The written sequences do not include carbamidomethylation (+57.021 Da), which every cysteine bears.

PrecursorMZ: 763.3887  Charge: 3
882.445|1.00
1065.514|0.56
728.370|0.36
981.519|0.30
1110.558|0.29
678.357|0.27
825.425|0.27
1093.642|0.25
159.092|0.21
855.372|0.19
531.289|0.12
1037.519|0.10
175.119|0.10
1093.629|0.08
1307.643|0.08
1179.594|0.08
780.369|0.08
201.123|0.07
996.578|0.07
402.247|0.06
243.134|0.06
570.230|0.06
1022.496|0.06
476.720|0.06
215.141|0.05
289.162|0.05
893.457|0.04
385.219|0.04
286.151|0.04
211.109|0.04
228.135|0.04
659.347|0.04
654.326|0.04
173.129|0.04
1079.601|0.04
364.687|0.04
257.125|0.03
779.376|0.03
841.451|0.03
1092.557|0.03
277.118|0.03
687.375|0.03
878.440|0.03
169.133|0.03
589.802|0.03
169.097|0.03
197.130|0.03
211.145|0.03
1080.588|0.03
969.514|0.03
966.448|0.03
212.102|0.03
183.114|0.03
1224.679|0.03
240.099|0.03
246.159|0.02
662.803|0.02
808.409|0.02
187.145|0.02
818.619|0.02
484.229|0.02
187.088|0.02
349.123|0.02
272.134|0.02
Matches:
#1 VWPHGDYPLIEVGFFELNR [0.99]
Modified residues: none
Formula: C110H154N26O28
Explained intensity: 69%
From protein: Catalase A (katA, O52762)
Precursor neutral mass: 2287.144 Da
Residues the ladder does not order: V1-W2, P3-Y7
Matched peaks: y7 at 882.445 | b9 at 1065.514 | y8 at 981.519 | y9 at 1110.558 | y5 at 678.357 | y6 at 825.425 | Imm-W at 159.092 | b7 at 855.372 | y4 at 531.289 | a9 at 1037.519 | y1 at 175.119 | b11 at 1307.643 | y3 at 402.247 | int(IE) at 243.134 | int(PHGDY) at 570.230 | b8^2 at 476.720 | int(IE-CO) at 215.141 | y2 at 289.162 | y3-NH3 at 385.219 | b2 at 286.151 | int(LN) at 228.135 | b11^2 at 654.326 | y9-H2O at 1092.557 | int(FE) at 277.118 | b10^2 at 589.802 | int(PL) at 211.145 | y2-NH3 at 272.134

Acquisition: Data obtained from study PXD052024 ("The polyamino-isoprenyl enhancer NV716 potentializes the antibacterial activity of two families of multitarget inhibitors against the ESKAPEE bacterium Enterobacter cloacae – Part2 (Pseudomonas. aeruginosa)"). The sample material stems from Pseudomonas aeruginosa BWHPSA046. The sample: strain: PAO1; material: total cell lysate; extract: streptavidin enrichment of desthiobiotin-clicked proteins. The enzyme used for digestion was trypsin. Mass spectrometer: Q Exactive Plus. The peak lists were processed by MaxQuant, which moves fragments of known charge to their 1+ m/z.